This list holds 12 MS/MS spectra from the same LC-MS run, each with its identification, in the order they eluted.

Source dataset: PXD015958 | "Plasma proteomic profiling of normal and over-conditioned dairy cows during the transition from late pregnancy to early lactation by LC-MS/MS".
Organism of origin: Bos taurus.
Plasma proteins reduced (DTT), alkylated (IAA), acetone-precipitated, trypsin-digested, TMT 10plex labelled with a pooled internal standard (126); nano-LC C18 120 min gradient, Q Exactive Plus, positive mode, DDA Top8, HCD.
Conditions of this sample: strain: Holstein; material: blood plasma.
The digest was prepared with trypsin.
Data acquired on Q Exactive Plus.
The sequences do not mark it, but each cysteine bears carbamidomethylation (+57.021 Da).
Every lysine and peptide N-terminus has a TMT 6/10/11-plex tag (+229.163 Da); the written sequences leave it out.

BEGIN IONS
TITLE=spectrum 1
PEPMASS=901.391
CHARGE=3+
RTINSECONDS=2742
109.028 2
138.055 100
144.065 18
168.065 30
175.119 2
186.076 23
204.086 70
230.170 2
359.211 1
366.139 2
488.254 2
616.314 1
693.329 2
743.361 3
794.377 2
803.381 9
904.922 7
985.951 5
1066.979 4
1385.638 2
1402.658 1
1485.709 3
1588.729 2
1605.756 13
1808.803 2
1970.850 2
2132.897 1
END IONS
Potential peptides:
1. EEQFN(HexNAc4Hex3)STYR selected as M+1 90%
Theoretical neutral mass: 2700.1487 Da | Matched intensity: 94%
What each peak is: 138.06 = ox HexNAc fragment, 144.07 = ox HexNAc fragment, 168.07 = ox HexNAc-2H2O, 175.12 = y1, 186.08 = ox HexNAc-H2O, 204.09 = ox HexNAc, 230.17 = whole tag, 359.21 = b1, 366.14 = ox HexHexNAc, 488.25 = b2, 616.31 = b3, 803.38 = Y1²⁺, 904.92 = Y2²⁺, 985.95 = Y3²⁺, 1066.98 = Y4²⁺, 1402.66 = Y0, 1605.76 = Y1, 1808.80 = Y2

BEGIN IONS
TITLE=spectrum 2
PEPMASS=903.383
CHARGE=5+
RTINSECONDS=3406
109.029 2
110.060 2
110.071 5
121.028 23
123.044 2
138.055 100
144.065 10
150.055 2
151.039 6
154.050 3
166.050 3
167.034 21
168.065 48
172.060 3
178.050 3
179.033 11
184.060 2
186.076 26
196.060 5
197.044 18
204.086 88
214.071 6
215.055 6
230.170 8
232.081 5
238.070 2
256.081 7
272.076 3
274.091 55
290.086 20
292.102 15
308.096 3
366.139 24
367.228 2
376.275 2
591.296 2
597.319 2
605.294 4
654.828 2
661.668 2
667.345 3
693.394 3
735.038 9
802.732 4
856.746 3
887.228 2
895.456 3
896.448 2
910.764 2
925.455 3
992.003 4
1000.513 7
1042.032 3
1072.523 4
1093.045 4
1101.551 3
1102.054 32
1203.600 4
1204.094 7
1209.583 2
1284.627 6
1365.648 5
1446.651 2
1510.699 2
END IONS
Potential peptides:
1. HTEQAEFHVSDN(HexNAc4Hex5NeuAc2NeuGc1)K selected as M+1 90%
Theoretical neutral mass: 4510.8793 Da | Matched intensity: 76%
What each peak is: 110.07 = Imm-H, 138.06 = ox HexNAc fragment, 144.07 = ox HexNAc fragment, 168.07 = ox HexNAc-2H2O, 186.08 = ox HexNAc-H2O, 204.09 = ox HexNAc, 230.17 = whole tag, 274.09 = ox NeuAc-H2O, 290.09 = ox NeuGc-H2O, 292.10 = ox NeuAc, 308.10 = ox NeuGc, 366.14 = ox HexHexNAc, 367.23 = b1, 376.28 = y1, 597.32 = b3, 605.29 = b8²⁺, 654.83 = b9²⁺, 667.35 = Y0³⁺, 735.04 = Y1³⁺, 802.73 = Y2³⁺, 856.75 = Y3³⁺, 910.76 = Y4³⁺, 925.46 = b6, 1000.51 = Y0²⁺, 1072.52 = b7, 1102.05 = Y1²⁺, 1203.60 = Y2²⁺, 1204.09 = Y2²⁺ isotope, 1209.58 = b8, 1284.63 = Y3²⁺, 1365.65 = Y4²⁺, 1510.70 = b11

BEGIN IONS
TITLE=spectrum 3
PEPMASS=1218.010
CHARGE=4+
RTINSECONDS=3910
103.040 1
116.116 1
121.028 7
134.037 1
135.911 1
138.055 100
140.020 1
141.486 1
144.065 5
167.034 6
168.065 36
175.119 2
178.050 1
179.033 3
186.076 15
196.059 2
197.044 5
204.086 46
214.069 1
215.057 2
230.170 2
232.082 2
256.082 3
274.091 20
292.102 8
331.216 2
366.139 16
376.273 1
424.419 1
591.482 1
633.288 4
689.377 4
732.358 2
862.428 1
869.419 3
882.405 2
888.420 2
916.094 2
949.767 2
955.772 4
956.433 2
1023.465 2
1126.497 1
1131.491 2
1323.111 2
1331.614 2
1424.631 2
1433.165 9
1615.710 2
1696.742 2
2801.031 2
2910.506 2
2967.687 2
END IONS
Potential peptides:
1. TPFNPN(HexNAc4Hex5NeuAc2)HTYESEFHVSQNER selected as M+2 90%
Theoretical neutral mass: 4866.0135 Da | Matched intensity: 81%
What each peak is: 138.06 = ox HexNAc fragment, 144.07 = ox HexNAc fragment, 168.07 = ox HexNAc-2H2O, 175.12 = y1, 186.08 = ox HexNAc-H2O, 204.09 = ox HexNAc, 230.17 = whole tag, 274.09 = ox NeuAc-H2O, 292.10 = ox NeuAc, 331.22 = b1, 366.14 = ox HexHexNAc, 633.29 = y5, 689.38 = b4, 732.36 = y6, 869.42 = y7, 955.77 = Y1³⁺, 1023.47 = Y2³⁺, 1131.49 = Y4³⁺, 1331.61 = Y0²⁺, 1433.17 = Y1²⁺, 1615.71 = Y3²⁺, 1696.74 = Y4²⁺

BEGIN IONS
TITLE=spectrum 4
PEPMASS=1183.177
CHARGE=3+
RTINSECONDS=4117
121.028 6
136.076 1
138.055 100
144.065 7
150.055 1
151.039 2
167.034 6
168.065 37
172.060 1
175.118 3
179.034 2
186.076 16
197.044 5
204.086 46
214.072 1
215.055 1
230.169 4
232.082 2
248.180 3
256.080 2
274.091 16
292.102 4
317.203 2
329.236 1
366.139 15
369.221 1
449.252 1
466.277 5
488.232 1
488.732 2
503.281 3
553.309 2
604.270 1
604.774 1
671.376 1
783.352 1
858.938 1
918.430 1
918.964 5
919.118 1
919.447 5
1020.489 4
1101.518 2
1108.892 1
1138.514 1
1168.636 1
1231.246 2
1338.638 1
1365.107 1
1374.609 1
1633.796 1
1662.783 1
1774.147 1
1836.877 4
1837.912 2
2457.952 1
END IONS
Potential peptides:
1. SWPAVGN(HexNAc4Hex5NeuAc1)CSSAIR 90%
Theoretical neutral mass: 3546.5015 Da | Matched intensity: 79%
What each peak is: 138.06 = ox HexNAc fragment, 144.07 = ox HexNAc fragment, 168.07 = ox HexNAc-2H2O, 175.12 = y1, 186.08 = ox HexNAc-H2O, 204.09 = ox HexNAc, 230.17 = whole tag, 274.09 = ox NeuAc-H2O, 292.10 = ox NeuAc, 317.20 = b1, 366.14 = ox HexHexNAc, 503.28 = b2, 671.38 = b4, 918.96 = Y1²⁺, 1020.49 = Y2²⁺, 1101.52 = b8, 1836.88 = Y1

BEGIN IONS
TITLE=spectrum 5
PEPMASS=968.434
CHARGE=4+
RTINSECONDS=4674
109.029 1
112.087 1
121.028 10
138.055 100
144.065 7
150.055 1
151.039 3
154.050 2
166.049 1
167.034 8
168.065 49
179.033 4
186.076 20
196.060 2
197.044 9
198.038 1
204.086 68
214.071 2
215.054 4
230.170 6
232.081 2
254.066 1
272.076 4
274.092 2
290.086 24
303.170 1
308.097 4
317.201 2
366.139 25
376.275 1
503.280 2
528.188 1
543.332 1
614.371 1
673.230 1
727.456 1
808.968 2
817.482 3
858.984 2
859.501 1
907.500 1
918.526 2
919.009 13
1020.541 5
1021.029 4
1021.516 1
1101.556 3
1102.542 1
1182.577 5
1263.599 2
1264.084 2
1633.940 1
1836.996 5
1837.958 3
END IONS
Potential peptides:
1. LAEALTTSQN(HexNAc4Hex5NeuGc2)K 90%
Theoretical neutral mass: 3869.7075 Da | Matched intensity: 76%
What each peak is: 138.06 = ox HexNAc fragment, 144.07 = ox HexNAc fragment, 168.07 = ox HexNAc-2H2O, 186.08 = ox HexNAc-H2O, 204.09 = ox HexNAc, 230.17 = whole tag, 290.09 = ox NeuGc-H2O, 308.10 = ox NeuGc, 366.14 = ox HexHexNAc, 376.28 = y1, 528.19 = ox Hex2HexNAc, 543.33 = b3, 614.37 = b4, 727.46 = b5, 817.48 = Y0²⁺, 907.50 = y6, 919.01 = Y1²⁺, 1633.94 = Y0

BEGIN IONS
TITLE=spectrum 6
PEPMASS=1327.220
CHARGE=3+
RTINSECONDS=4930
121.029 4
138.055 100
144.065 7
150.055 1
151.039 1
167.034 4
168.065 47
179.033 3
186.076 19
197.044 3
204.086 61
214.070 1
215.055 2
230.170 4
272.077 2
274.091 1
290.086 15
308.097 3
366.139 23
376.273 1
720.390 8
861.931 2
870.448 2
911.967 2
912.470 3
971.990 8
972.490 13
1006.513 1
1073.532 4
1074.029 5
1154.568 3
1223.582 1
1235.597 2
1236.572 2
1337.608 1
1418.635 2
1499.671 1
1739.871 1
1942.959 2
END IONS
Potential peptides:
1. FGNWSAQPSCK, glycosylated (about 2238 Da of glycan, composition uncertain), taking the precursor as the M+2 isotope peak 90%
What each peak is: 138.06 = ox HexNAc fragment, 144.07 = ox HexNAc fragment, 168.07 = ox HexNAc-2H2O, 186.08 = ox HexNAc-H2O, 204.09 = ox HexNAc, 230.17 = whole tag, 274.09 = ox NeuAc-H2O, 366.14 = ox HexHexNAc, 376.27 = y1, 720.39 = y4, 870.45 = Y0²⁺, 971.99 = Y1²⁺, 972.49 = Y1²⁺ isotope, 1006.51 = y7, 1073.53 = Y2²⁺, 1074.03 = Y2²⁺ isotope, 1154.57 = Y3²⁺, 1235.60 = Y4²⁺, 1739.87 = Y0, 1942.96 = Y1

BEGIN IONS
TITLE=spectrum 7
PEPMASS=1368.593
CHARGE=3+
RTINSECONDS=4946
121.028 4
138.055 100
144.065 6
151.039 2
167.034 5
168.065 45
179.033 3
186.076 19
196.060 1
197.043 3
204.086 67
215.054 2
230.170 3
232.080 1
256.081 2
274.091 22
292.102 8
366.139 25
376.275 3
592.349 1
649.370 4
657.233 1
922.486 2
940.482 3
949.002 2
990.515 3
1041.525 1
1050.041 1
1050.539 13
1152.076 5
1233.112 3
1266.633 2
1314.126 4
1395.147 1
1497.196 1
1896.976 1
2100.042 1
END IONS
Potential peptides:
1. N(HexNAc4Hex5NeuAc2)SSLCALCIGSEK selected as M+2 90%
Theoretical neutral mass: 4100.7575 Da | Matched intensity: 91%
What each peak is: 138.06 = ox HexNAc fragment, 144.07 = ox HexNAc fragment, 168.07 = ox HexNAc-2H2O, 186.08 = ox HexNAc-H2O, 204.09 = ox HexNAc, 230.17 = whole tag, 274.09 = ox NeuAc-H2O, 292.10 = ox NeuAc, 366.14 = ox HexHexNAc, 376.28 = y1, 592.35 = y3, 649.37 = y4, 657.23 = ox HexHexNAcNeuAc, 922.49 = y6, 949.00 = Y0²⁺, 1050.54 = Y1²⁺, 1152.08 = Y2²⁺, 1233.11 = Y3²⁺, 1266.63 = y9, 1314.13 = Y4²⁺, 1395.15 = Y5²⁺, 1896.98 = Y0

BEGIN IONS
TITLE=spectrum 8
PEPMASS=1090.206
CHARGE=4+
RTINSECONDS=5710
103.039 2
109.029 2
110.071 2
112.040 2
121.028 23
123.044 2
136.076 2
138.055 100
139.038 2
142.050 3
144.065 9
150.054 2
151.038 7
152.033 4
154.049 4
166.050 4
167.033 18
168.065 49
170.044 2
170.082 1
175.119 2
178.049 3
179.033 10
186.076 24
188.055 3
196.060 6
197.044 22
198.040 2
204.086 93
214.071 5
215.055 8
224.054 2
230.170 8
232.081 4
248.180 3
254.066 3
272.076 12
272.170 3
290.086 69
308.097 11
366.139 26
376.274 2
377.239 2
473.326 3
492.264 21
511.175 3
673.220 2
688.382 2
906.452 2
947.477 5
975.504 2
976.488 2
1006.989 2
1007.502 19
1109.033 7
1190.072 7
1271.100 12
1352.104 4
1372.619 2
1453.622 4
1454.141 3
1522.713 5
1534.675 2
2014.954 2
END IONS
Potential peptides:
1. FDPVTGEVNSTYPR carrying about 2545 Da of N-glycan of unsettled composition, taking the precursor as the M+2 isotope peak 90%
What each peak is: 136.08 = Imm-Y, 138.06 = ox HexNAc fragment, 144.07 = ox HexNAc fragment, 168.07 = ox HexNAc-2H2O, 175.12 = y1, 186.08 = ox HexNAc-H2O, 204.09 = ox HexNAc, 230.17 = whole tag, 272.17 = y2, 290.09 = ox NeuGc-H2O, 308.10 = ox NeuGc, 366.14 = ox HexHexNAc, 377.24 = b1, 492.26 = b2, 688.38 = b4, 975.50 = b7, 1007.50 = Y1²⁺, 1109.03 = Y2²⁺, 1190.07 = Y3²⁺, 1271.10 = Y4²⁺, 1352.10 = Y5²⁺, 1522.71 = b12-NH3

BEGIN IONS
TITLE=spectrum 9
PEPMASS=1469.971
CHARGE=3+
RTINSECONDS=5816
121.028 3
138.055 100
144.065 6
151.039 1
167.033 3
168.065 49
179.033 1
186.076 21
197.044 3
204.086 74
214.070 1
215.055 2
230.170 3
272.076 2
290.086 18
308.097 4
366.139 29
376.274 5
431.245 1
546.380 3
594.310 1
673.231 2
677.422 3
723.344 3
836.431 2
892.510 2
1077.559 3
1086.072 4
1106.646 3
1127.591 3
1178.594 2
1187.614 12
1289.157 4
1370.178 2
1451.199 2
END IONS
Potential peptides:
1. SNYELN(HexNAc4Hex5NeuGc2)DTLSQMGIK 90%
Theoretical neutral mass: 4406.8968 Da | Matched intensity: 93%
What each peak is: 138.06 = ox HexNAc fragment, 144.07 = ox HexNAc fragment, 168.07 = ox HexNAc-2H2O, 186.08 = ox HexNAc-H2O, 204.09 = ox HexNAc, 230.17 = whole tag, 290.09 = ox NeuGc-H2O, 308.10 = ox NeuGc, 366.14 = ox HexHexNAc, 376.27 = y1, 431.25 = b2, 546.38 = y3, 594.31 = b3, 677.42 = y4, 723.34 = b4, 836.43 = b5, 892.51 = y6, 1086.07 = Y0²⁺, 1106.65 = y8, 1187.61 = Y1²⁺, 1289.16 = Y2²⁺, 1370.18 = Y3²⁺, 1451.20 = Y4²⁺

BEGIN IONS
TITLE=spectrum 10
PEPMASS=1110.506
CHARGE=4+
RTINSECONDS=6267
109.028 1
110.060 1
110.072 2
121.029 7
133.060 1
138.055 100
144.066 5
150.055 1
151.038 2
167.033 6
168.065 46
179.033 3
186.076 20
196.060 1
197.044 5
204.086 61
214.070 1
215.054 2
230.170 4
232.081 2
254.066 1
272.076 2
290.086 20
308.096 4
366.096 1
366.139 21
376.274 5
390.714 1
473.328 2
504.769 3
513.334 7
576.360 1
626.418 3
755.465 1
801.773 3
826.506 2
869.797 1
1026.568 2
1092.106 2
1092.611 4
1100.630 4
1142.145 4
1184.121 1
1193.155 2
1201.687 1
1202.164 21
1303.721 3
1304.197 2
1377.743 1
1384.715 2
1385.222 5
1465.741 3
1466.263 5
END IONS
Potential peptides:
1. GLGFN(HexNAc4Hex5NeuGc2)LTELAEAEIHK selected as M+2 90%
Theoretical neutral mass: 4435.9928 Da | Matched intensity: 83%
What each peak is: 110.07 = Imm-H, 138.06 = ox HexNAc fragment, 144.07 = ox HexNAc fragment, 168.07 = ox HexNAc-2H2O, 186.08 = ox HexNAc-H2O, 204.09 = ox HexNAc, 230.17 = whole tag, 290.09 = ox NeuGc-H2O, 308.10 = ox NeuGc, 366.14 = ox HexHexNAc, 376.27 = y1, 513.33 = y2, 626.42 = y3, 755.47 = y4, 801.77 = Y1³⁺, 826.51 = y5, 1026.57 = y7, 1100.63 = Y0²⁺, 1202.16 = Y1²⁺, 1303.72 = Y2²⁺, 1384.72 = Y3²⁺, 1385.22 = Y3²⁺ isotope, 1465.74 = Y4²⁺

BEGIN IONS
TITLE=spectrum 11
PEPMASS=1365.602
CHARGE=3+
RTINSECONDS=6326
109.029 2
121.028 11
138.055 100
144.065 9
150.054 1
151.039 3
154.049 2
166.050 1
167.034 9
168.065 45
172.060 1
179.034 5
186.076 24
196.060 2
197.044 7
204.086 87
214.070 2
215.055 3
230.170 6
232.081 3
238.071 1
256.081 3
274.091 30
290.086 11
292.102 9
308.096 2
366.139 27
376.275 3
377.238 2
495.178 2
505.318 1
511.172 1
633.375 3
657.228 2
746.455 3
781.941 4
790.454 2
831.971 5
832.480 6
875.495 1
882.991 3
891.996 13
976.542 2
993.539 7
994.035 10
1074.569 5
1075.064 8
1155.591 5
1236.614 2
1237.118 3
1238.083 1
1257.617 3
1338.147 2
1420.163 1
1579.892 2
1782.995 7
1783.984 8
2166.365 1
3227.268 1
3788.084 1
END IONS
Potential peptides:
1. FNLTEIQEK plus an N-glycan near 2515 Da; its composition is open 90%
What each peak is: 138.06 = ox HexNAc fragment, 144.07 = ox HexNAc fragment, 168.07 = ox HexNAc-2H2O, 186.08 = ox HexNAc-H2O, 204.09 = ox HexNAc, 230.17 = whole tag, 366.14 = ox HexHexNAc, 376.28 = y1, 377.24 = b1, 505.32 = y2, 633.38 = y3, 746.46 = y4, 790.45 = Y0²⁺, 875.50 = y5, 892.00 = Y1²⁺, 976.54 = y6, 993.54 = Y2²⁺, 994.04 = Y2²⁺ isotope, 1074.57 = Y3²⁺, 1075.06 = Y3²⁺ isotope, 1155.59 = Y4²⁺, 1236.61 = Y5²⁺, 1237.12 = Y5²⁺ isotope, 1579.89 = Y0, 1783.00 = Y1, 1783.98 = Y1 isotope

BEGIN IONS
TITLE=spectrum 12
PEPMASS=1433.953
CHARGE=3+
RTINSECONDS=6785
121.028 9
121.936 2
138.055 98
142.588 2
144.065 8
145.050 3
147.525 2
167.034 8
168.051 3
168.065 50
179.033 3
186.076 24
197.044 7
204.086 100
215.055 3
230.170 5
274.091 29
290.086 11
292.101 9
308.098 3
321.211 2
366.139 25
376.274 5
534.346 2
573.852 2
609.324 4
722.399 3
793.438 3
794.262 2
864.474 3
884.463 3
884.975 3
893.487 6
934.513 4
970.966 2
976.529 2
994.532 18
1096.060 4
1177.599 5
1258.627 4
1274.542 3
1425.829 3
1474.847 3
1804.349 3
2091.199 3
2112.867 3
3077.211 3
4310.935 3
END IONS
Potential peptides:
1. TFMLAASWNGTK with an N-glycan of about 2515 Da, composition not settled 90%
What each peak is: 138.06 = ox HexNAc fragment, 144.07 = ox HexNAc fragment, 168.07 = ox HexNAc-2H2O, 186.08 = ox HexNAc-H2O, 204.09 = ox HexNAc, 230.17 = whole tag, 366.14 = ox HexHexNAc, 376.27 = y1, 534.35 = y3, 609.32 = b3, 722.40 = b4, 793.44 = b5, 864.47 = b6, 994.53 = Y1²⁺, 1096.06 = Y2²⁺